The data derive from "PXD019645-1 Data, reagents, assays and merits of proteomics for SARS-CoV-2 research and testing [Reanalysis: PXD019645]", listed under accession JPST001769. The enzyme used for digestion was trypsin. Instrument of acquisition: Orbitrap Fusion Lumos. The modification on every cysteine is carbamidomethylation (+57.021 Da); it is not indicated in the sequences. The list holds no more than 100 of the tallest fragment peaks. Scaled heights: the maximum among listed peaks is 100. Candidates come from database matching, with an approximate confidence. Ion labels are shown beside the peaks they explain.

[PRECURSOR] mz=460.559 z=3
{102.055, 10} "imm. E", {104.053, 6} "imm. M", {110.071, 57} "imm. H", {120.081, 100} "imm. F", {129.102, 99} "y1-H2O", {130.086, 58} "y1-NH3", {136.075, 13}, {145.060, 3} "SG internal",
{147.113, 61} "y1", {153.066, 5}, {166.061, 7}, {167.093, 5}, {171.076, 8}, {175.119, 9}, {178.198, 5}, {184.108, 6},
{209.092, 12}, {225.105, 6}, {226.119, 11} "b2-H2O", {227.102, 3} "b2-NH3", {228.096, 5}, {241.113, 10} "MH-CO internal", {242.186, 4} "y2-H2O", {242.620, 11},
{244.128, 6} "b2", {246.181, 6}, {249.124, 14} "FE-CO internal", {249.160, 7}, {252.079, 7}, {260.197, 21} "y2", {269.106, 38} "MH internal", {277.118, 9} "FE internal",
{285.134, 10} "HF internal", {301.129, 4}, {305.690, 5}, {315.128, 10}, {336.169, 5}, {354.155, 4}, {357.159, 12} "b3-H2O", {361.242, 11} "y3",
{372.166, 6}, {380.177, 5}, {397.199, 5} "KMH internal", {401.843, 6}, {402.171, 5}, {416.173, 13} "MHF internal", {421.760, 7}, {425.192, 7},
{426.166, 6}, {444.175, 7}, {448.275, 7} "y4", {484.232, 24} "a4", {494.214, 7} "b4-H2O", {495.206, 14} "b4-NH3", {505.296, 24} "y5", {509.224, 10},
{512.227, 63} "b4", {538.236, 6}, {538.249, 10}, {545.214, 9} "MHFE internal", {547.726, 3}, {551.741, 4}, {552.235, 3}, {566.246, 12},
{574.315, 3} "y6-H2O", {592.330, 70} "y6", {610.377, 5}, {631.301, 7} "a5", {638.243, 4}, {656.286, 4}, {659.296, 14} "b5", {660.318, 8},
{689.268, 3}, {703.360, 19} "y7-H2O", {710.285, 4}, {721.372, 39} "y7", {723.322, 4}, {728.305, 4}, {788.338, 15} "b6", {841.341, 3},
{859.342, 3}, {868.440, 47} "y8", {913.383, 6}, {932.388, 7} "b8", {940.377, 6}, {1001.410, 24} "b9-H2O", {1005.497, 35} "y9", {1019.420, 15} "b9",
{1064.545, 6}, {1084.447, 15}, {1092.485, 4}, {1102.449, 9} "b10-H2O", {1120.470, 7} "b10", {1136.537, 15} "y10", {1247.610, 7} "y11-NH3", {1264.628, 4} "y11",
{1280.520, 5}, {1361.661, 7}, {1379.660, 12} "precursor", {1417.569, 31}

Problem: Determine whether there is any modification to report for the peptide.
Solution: None to report.

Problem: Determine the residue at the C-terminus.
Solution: That is lysine (K).

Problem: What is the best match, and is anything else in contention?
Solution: DKMHFESGSTLK
Probability correct: 99%

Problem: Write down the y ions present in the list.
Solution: y1, y2, y3, y4, y5, y6, y7, y8, y9, y10 and y11.

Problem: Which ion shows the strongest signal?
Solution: That peak, m/z 120.081, is imm. F: the immonium ion of phenylalanine.

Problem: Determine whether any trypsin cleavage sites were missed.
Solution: Cleavage did not occur after K2; the total is 1.